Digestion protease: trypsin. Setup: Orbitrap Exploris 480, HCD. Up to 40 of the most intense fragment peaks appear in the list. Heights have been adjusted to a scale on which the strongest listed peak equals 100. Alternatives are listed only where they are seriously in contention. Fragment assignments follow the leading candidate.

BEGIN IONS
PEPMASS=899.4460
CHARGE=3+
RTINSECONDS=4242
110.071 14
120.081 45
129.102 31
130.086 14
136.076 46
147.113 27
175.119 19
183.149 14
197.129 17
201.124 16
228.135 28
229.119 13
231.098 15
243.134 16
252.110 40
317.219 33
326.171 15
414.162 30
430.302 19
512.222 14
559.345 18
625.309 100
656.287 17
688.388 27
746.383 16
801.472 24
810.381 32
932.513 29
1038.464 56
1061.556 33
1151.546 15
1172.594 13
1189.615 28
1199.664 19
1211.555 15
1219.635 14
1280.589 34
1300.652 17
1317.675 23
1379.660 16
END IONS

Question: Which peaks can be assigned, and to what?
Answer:
- y1 +K, 147.113
- y3 +GL, 317.219
- y4 +I, 430.302
- y5 +E, 559.345
- y6 +E, 688.388
- y7 +L, 801.472
- y8 +M, 932.513
- y9 +E, 1061.556
- y10 +Q, 1189.615
- y11 +Q, 1317.675
- b2 +NH, 252.110
- b4 +PY, 512.222
- b5 +I, 625.309
- b9, 1038.464
- b10 +L, 1151.546
- b11 +E, 1280.589
- b12 +V, 1379.660
- y1-H2O, 129.102
- y1-NH3, 130.086
- y10-NH3, 1172.594
- y11-NH3, 1300.652
- internal-DL-CO, 201.124
- internal-VQ, 228.135
- internal-DL, 229.119
- internal-LE, 243.134
- internal-PNSD, 414.162
- internal-PNSDLE, 656.287
- Imm-H, 110.071
- Imm-Y, 136.076

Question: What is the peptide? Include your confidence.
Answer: NHPYIPNSDLEVQQEMLEEIGLK
Confidence: very strong

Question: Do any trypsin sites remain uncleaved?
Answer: Zero.